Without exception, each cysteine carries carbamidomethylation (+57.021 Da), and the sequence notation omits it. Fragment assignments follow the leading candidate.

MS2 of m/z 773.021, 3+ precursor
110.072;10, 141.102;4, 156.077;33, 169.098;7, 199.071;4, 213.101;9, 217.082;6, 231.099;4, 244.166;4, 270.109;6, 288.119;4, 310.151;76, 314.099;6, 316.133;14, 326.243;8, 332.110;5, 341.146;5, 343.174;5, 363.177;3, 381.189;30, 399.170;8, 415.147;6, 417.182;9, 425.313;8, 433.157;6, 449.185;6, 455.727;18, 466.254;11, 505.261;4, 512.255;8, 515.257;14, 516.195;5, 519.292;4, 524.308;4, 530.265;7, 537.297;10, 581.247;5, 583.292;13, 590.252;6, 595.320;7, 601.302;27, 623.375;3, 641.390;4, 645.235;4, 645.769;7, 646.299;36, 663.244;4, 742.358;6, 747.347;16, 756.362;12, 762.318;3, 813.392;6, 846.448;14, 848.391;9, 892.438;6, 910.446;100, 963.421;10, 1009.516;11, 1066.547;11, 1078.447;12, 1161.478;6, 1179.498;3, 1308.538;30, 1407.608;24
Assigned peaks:
y1 +H	156.077
y2 +G	213.101
y3 +P	310.151
y4 +A	381.189
y6 +TL	595.320
y7 +M(ox)	742.358
y8 +A	813.392
y9 +P	910.446
y9²⁺	455.727
y10 +V	1009.516
y10²⁺	505.261
b3 +RAD	343.174
b5 +TA	515.257
b6 +M	646.299
b7 +T	747.347
b8 +T	848.391
b9 +D	963.421
b10 +D	1078.447
b11 +T	1179.498
b11²⁺	590.252
b12 +E	1308.538
b13 +V	1407.608
y4-H2O	363.177
y9-CH4SO	846.448
y9-H2O	892.438
b11-H2O	1161.478
b11-H2O²⁺	581.247
b12-H2O²⁺	645.769
PA-CO internal	141.102
PA internal	169.098
DT-H2O internal	199.071
DT internal	217.082
TE internal	231.099
ADT-H2O internal	270.109
ADT internal	288.119
TDD-H2O internal	314.099
PAM(ox) internal	316.133
TDD internal	332.110
PAM(ox)T internal	417.182
TTDD internal	433.157
PAM(ox)TL internal	530.265
PAM(ox)TLA internal	601.302
imm H	110.072
Assignment: RADTAMTTDDTEVPAM(ox)TLAPGH
Est. probability: 0.99
Next best: none found
PTMs: oxidation on M16; Formula: C94H153N27O37S2; Monoisotopic mass: 2316.0362 Da; Share of listed intensity explained: 82%; Bond coverage: 17 of 21; From protein: Mucin-20 (MUC20, Q8N307); Taxon: Homo sapiens; Order taken from the database: R1-D3, T4-A5, T17-L18

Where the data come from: The sample analysed here came from Homo sapiens. The data were collected using HCD fragmentation.